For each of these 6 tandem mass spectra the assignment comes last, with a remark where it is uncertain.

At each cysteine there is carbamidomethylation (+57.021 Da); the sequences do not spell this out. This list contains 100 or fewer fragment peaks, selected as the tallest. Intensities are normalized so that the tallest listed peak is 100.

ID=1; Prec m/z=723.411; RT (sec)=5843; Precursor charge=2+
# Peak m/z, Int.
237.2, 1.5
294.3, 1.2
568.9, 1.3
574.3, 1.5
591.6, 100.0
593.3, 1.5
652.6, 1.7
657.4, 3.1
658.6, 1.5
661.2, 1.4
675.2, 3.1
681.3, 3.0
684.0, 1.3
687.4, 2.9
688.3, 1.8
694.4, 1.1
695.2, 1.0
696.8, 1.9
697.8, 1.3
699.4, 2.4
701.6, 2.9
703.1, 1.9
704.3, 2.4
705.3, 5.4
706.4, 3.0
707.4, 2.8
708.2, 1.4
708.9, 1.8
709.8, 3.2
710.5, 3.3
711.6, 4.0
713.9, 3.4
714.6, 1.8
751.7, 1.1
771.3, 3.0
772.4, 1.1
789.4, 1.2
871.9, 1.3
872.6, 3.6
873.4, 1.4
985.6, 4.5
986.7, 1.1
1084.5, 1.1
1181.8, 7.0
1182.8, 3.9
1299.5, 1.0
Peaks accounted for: y7 = 872.6 | y8 = 985.6 | y10 = 1181.8 | y10²⁺ = 591.6 | b6 = 675.2 | y7+i = 873.4 | y8+i = 986.7 | y10+i = 1182.8
Leading candidate: TYPVITNPFLFK(+6)
Estimated confidence: 99%
Modifications: a heavy SILAC label on K12
Chemical formula: C66[13C]6H106N14O17
Monoisotopic mass: 1444.8062 Da
Share of listed intensity explained: 61%
Bond coverage: 4 of 11
Precursor neutral mass: 1444.807 Da

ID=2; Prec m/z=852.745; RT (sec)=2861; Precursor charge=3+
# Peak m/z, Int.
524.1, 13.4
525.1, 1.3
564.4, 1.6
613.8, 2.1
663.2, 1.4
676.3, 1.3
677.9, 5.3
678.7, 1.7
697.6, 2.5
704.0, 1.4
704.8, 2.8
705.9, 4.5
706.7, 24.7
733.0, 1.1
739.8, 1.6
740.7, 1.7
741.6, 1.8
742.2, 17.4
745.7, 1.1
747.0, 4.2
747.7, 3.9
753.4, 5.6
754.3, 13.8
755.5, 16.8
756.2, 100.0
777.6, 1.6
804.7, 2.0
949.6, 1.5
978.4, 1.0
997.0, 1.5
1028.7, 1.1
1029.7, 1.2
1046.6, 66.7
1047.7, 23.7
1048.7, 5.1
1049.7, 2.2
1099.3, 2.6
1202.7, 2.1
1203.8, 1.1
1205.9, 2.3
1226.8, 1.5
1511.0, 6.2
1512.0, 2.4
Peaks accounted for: y10 = 1046.6 | y10²⁺ = 524.1 | b13²⁺ = 706.7 | b14 = 1511.0 | b14²⁺ = 756.2 | b23²⁺ = 1205.9 | b13-H2O²⁺ = 697.6 | y10+i = 1047.7 | b14+i = 1512.0
Leading candidate: TSVYIGTIDNEAFVGPETVDETAK
Estimated confidence: 35%
Precursor neutral mass: 2555.213 Da

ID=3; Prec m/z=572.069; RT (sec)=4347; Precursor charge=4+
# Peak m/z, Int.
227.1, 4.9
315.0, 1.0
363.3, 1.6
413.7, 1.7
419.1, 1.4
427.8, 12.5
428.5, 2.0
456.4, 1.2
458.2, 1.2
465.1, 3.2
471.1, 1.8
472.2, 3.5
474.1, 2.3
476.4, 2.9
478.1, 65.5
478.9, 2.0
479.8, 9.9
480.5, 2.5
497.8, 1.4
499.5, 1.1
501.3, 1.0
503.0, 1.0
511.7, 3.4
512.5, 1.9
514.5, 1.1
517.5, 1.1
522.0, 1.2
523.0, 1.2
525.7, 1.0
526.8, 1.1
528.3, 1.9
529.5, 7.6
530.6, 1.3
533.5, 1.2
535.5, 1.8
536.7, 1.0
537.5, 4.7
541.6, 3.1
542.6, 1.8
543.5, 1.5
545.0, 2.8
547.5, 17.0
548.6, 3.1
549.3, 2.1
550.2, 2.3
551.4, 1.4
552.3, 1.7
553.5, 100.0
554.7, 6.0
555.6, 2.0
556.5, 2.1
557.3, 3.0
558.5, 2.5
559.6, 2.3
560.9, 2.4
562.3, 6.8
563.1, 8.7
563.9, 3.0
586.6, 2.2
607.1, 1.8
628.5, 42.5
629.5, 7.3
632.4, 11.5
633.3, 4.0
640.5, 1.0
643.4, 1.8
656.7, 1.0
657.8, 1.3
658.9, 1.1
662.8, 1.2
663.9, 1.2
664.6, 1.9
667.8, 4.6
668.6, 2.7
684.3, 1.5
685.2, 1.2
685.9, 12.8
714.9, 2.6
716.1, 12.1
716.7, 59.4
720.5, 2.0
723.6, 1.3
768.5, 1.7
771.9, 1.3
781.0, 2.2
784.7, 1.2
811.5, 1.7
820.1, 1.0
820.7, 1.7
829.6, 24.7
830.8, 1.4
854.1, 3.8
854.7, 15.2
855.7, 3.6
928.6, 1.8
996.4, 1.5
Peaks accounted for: y11²⁺ = 632.4 | y13²⁺ = 716.7 | y13³⁺ = 478.1 | y15²⁺ = 829.6 | y15³⁺ = 553.5 | y19³⁺ = 685.9 | b5 = 529.5 | b6 = 628.5 | b8 = 854.7 | b8²⁺ = 427.8 | b9²⁺ = 476.4 | y15-H2O³⁺ = 547.5 | b5+i = 530.6 | b6+i = 629.5 | b8+i = 855.7
Leading candidate: K(+6)PILAVPEPALADTHSEEISR(+6)
Estimated confidence: 85%
Modifications: a heavy SILAC label on K1 and a heavy SILAC label on R21
Chemical formula: C88[13C]12H165N27O33
Monoisotopic mass: 2284.2466 Da
Share of listed intensity explained: 67%
Bond coverage: 6 of 20
Precursor neutral mass: 2284.247 Da

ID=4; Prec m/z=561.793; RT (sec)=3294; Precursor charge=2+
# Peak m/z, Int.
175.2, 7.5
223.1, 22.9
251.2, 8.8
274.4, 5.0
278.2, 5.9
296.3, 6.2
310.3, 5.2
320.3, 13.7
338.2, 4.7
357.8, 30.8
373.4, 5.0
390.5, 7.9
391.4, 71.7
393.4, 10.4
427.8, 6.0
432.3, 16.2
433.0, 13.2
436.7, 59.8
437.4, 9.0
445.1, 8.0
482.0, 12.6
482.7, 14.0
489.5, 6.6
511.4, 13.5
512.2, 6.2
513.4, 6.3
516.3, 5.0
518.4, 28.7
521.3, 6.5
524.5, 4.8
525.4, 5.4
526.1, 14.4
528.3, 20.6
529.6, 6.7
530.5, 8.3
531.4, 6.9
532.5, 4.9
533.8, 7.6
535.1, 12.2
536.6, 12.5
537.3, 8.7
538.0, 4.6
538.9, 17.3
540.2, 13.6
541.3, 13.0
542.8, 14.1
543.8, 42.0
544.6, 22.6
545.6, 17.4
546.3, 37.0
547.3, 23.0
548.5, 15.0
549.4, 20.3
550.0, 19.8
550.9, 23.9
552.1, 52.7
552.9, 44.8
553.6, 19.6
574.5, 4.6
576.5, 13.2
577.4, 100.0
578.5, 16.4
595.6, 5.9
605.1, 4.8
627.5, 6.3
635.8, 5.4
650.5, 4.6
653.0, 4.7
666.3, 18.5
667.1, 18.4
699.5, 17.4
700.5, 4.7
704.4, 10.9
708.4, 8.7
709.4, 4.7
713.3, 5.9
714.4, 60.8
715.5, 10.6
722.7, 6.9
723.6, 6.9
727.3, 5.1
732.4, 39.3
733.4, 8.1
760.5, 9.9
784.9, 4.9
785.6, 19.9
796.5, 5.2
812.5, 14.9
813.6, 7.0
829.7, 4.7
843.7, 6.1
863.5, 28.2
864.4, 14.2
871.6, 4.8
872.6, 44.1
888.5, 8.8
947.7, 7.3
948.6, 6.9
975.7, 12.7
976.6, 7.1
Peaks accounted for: y3 = 391.4 | y4 = 577.4 | y5 = 714.4 | y5²⁺ = 357.8 | y6 = 785.6 | y6²⁺ = 393.4 | y7 = 872.6 | y7²⁺ = 436.7 | b2 = 251.2 | b3 = 338.2 | b5 = 546.3 | b6 = 732.4 | y3-H2O = 373.4 | b3-H2O = 320.3 | b5-H2O = 528.3 | a6 = 704.4 | y4+i = 578.5 | y5+i = 715.5 | b6+i = 733.4
Leading candidate: SYSAHWPLR(+6)
Estimated confidence: 99%
Modifications: a heavy SILAC label on R9
Chemical formula: C46[13C]6H73N15O13
Monoisotopic mass: 1121.5714 Da
Share of listed intensity explained: 37%
Bond coverage: 5 of 8
Precursor neutral mass: 1121.571 Da

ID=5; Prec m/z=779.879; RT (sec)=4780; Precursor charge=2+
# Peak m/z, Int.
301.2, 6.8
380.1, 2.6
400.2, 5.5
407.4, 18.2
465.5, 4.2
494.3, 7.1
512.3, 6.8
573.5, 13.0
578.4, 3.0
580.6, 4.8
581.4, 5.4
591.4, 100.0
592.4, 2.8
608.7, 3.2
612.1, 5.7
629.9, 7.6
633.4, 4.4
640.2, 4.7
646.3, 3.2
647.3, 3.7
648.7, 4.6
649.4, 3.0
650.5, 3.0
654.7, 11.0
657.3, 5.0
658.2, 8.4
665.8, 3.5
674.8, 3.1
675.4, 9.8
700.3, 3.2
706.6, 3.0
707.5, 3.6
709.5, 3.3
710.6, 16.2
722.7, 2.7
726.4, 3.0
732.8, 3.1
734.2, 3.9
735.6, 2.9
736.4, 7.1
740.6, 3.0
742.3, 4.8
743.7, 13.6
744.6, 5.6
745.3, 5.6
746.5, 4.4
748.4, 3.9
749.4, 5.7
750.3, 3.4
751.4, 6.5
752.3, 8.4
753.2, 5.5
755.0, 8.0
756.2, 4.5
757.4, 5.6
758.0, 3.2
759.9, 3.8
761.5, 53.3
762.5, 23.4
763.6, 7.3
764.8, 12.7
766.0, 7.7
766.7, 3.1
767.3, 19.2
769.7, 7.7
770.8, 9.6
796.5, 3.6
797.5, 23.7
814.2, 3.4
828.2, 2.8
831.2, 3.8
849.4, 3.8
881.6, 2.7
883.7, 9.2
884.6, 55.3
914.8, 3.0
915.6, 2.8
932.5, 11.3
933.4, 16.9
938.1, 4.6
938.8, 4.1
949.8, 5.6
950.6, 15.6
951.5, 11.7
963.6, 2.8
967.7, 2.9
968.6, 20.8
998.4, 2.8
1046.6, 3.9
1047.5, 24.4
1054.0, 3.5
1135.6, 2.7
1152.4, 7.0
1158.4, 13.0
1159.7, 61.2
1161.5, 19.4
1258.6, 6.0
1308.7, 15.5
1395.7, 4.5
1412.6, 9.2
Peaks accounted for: y6 = 710.6 | y7 = 797.5 | y8 = 884.6 | y9 = 1047.5 | y10 = 1161.5 | y11 = 1308.7 | y12 = 1395.7 | b4 = 512.3 | b5 = 675.4 | b7 = 849.4 | b3-H2O = 380.1 | b4-H2O = 494.3 | b5-H2O = 657.3 | b5-NH3 = 658.2 | b6-NH3 = 745.3 | a5 = 647.3 | parent-H2O²⁺ = 770.8
Leading candidate: YSFNYSSLPSPYK(+6)
Estimated confidence: 99%
Modifications: a heavy SILAC label on K13
Chemical formula: C68[13C]6H101N15O22
Monoisotopic mass: 1557.7447 Da
Share of listed intensity explained: 24%
Bond coverage: 7 of 12
Precursor neutral mass: 1557.743 Da

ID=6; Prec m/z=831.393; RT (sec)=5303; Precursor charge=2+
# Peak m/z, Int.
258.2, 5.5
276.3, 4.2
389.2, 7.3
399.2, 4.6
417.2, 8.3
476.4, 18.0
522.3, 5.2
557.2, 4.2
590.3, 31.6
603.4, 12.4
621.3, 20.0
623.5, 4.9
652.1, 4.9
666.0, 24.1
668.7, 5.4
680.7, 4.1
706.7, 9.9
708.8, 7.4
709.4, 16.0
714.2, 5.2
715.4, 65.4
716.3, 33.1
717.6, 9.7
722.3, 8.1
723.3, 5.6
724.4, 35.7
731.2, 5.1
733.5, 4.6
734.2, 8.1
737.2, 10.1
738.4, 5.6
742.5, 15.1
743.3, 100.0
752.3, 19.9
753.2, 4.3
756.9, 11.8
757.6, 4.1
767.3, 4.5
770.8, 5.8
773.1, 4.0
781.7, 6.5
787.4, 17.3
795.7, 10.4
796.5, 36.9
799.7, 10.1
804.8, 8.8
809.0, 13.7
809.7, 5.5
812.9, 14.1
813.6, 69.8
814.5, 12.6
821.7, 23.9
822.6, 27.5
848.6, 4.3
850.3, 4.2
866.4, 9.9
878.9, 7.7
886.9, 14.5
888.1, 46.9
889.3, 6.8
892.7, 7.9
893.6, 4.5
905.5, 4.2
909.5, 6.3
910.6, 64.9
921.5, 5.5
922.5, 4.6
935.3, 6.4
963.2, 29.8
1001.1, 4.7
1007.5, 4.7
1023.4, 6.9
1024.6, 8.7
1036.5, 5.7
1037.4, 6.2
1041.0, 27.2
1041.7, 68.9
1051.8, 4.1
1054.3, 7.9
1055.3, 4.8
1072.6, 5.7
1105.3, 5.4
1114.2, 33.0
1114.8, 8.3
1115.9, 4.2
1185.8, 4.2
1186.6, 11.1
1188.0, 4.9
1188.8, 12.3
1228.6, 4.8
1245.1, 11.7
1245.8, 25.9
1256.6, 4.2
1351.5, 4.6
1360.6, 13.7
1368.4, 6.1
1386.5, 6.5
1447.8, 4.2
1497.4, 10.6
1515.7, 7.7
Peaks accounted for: y6 = 709.4 | y7 = 796.5 | y8 = 910.6 | y9 = 1041.7 | y10 = 1188.8 | y11 = 1245.8 | y11²⁺ = 623.5 | y12 = 1360.6 | y13 = 1447.8 | y13²⁺ = 724.4 | b4 = 417.2 | b6 = 621.3 | b7 = 752.3 | b8 = 866.4 | y8-H2O = 892.7 | y9-NH3 = 1024.6 | y11-NH3 = 1228.6 | y13-H2O²⁺ = 715.4 | b6-H2O = 603.4 | b7-H2O = 734.2 | b9-H2O = 935.3 | a4 = 389.2 | parent-H2O²⁺ = 822.6 | b7+i = 753.2
Leading candidate: VDSDGFMNSLNSIEK(+6)
Estimated confidence: 99%
Modifications: a heavy SILAC label on K15
Chemical formula: C63[13C]6H110N18O27S
Monoisotopic mass: 1660.7710 Da
Share of listed intensity explained: 36%
Bond coverage: 8 of 14
Precursor neutral mass: 1660.771 Da

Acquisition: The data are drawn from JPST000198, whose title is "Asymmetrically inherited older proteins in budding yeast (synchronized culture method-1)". The sample was obtained from Saccharomyces cerevisiae. Digested with trypsin. Spectra from LTQ Orbitrap. MS2 resolution: low (0.5 m/z tolerance).